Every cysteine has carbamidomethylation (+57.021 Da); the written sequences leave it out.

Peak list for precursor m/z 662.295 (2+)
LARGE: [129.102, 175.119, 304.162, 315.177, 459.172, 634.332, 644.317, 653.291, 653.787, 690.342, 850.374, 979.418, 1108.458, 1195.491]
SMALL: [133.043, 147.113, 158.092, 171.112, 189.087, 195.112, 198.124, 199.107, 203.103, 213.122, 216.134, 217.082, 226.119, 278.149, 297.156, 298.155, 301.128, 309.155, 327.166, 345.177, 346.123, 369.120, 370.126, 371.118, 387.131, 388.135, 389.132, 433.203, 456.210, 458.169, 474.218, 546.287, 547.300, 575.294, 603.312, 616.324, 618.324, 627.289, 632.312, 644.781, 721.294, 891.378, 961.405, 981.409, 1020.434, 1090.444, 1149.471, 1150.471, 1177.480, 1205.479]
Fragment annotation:
| m/z | ion |
|---|---|
| 175.119 | y1 +R |
| 304.162 | y2 +E |
| 433.203 | y3 +E |
| 546.287 | y4 +L |
| 603.312 | y5 +G |
| 690.342 | y6 +S |
| 850.374 | y7 +C |
| 979.418 | y8 +E |
| 1108.458 | y9 +E |
| 1195.491 | y10 +S |
| 216.134 | b2 +KS |
| 345.177 | b3 +E |
| 474.218 | b4 +E |
| 891.378 | b8 |
| 1020.434 | b9 +E |
| 1149.471 | b10 +E |
| 158.092 | y1-NH3 |
| 961.405 | y8-H2O |
| 1090.444 | y9-H2O |
| 1177.480 | y10-H2O |
| 198.124 | b2-H2O |
| 199.107 | b2-NH3 |
| 327.166 | b3-H2O |
| 456.210 | b4-H2O |
| 653.291 | parent-H2O^2+ |
| 653.787 | parent-NH3^2+ |
| 171.112 | internal GL |
| 189.087 | internal SE-CO |
| 217.082 | internal SE |
| 346.123 | internal SEE |
| 133.043 | immonium C(cam) |
| 1150.471 | b10 M+1 |
Possible sequences:
1. KSEECSGLEER | 0.99
PTMs: only the fixed ones
Theoretical neutral mass: 1322.5772 Da
Intensity explained: 57%
Bonds covered: 10 of 10
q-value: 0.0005
From protein: B30.2/SPRY domain-containing protein (si:ch211-14a17.10, A0A8P4GA14)
Precursor neutral mass: 1322.575 Da
Termini: one end was not made by the enzyme

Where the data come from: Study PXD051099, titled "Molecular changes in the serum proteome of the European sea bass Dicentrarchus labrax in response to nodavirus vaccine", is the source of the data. The sample under study is from Dicentrarchus labrax. Conditions of this sample: material: blood serum. The peptides result from digestion with trypsin. For these measurements the instrument was Orbitrap Exploris 480.